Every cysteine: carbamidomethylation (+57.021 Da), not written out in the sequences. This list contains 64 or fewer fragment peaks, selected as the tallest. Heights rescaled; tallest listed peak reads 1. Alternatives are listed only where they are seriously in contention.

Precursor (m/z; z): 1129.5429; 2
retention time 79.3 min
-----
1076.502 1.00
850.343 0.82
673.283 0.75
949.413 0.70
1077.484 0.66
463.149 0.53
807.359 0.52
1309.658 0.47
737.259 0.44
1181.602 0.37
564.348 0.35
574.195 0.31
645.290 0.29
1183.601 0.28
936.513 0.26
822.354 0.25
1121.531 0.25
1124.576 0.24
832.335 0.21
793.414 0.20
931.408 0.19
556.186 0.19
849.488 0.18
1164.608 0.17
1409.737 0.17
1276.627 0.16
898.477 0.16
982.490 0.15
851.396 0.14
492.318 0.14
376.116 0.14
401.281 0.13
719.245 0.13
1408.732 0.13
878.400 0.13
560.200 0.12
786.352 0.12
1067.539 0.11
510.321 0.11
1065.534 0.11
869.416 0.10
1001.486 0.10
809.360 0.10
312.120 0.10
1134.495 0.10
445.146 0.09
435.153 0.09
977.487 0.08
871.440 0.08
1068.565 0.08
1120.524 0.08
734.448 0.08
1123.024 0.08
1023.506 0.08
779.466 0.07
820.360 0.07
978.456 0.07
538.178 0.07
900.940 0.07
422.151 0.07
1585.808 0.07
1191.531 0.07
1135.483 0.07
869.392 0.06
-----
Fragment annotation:
y3 401.281
y4 564.348
y6 734.448
y7 849.488
y8 936.513
y9 1067.539
y10 1124.576
y11 1181.602
y12 1309.658
y13 1408.732
b5 574.195
b6 737.259
b7 850.343
b8 949.413
b9 1077.484
b10 1134.495
b11 1191.531
b3-H2O 312.120
b5-H2O 556.186
b6-H2O 719.245
b7-H2O 832.335
b8-H2O 931.408
a7 822.354
p-H2O 2+ 1120.524
y13 M+1 1409.737
Shortlist:
1) EEAEDYLVQGGMSDGLYLLR	99%
Chemical formula: C98H152N24O35S; Bonds covered: 12 of 19; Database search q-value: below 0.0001; Measured neutral mass: 2257.071 Da

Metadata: The origin of the sample is Homo sapiens. Recorded for this sample: material: esophagogastric junction tissue. Proteolytic enzyme: trypsin. Analysis was carried out on autoflex.